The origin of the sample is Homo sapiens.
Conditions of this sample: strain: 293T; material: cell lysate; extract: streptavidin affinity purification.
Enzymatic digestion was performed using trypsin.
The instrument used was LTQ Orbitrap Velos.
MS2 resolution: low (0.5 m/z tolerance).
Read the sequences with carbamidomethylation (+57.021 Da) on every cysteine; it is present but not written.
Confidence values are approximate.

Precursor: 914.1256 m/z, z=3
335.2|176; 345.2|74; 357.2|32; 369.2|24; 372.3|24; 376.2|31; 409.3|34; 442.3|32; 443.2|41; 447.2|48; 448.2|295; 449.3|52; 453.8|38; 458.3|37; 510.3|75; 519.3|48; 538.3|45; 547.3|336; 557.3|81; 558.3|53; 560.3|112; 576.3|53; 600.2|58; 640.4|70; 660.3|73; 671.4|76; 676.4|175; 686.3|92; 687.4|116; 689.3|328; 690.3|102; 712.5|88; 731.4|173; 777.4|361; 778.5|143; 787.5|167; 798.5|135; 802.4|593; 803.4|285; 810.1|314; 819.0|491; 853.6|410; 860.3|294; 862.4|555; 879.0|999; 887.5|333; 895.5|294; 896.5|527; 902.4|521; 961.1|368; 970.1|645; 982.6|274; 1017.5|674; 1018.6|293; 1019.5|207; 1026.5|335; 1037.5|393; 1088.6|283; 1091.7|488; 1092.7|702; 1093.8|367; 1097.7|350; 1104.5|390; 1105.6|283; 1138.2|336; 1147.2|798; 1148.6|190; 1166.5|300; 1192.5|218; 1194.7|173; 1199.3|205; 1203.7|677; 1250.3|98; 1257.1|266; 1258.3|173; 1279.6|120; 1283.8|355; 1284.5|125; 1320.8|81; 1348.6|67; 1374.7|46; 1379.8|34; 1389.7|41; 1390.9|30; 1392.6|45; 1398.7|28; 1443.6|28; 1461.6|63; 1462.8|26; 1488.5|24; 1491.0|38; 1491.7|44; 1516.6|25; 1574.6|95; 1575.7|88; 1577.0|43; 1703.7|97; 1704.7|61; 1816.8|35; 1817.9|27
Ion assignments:
335.2	y2+ +CR
448.2	y3+ +L
547.3	y4+ +V
676.4	y5+ +E
777.4	y6+ +T
1037.5	y8+ +LM(ox)
519.3	y8++
1166.5	y9+ +E
1279.6	y10+ +L
640.4	y10++
1392.6	y11+ +L
819.0	y13++ +PM(ox)
862.4	y14++ +S
970.1	y16++ +SQ
1026.5	y17++ +L
376.2	b3+ +FLD
447.2	b4+ +A
560.3	b5+ +L
689.3	b6+ +E
802.4	b7+ +L
1017.5	b9+ +SQ
1104.5	b10+ +S
1348.6	b12+ +PM(ox)
1461.6	b13+ +L
731.4	b13++
1574.6	b14+ +L
1816.8	b16+ +EL
982.6	b17++ +M(ox)
1097.7	b19++ +TE
1147.2	b20++ +V
1203.7	b21++ +L
1283.8	b22++ +C
1148.6	y9-H2O+
1374.7	y11-H2O+
671.4	b6-H2O+
1443.6	b13-H2O+
1088.6	b19-H2O++
1138.2	b20-H2O++
1194.7	b21-H2O++
449.3	y3+ M+1
690.3	b6+ M+1
778.5	y6+ M+1
803.4	b7+ M+1
1018.6	b9+ M+1
1105.6	b10+ M+1
1462.8	b13+ M+1
1575.7	b14+ M+1
1817.9	b16+ M+1
Best hit: FLDALELSQSPM(ox)LLELM(ox)TEVLCR (confidence 0.99)
PTMs: oxidation on M12 and oxidation on M17
Monoisotopic mass: 2739.3533 Da
Precursor error: +0.6 ppm
Intensity explained: 57%
Bonds covered: 18 of 22
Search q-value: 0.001
Protein match: DNA-dependent protein kinase catalytic subunit (PRKDC, P78527)
Residues: 1746-1768
Organism: Homo sapiens
Observed mass: 2739.355 Da
Stretches of unproven order: F1-D3, S8-Q9, P11-M12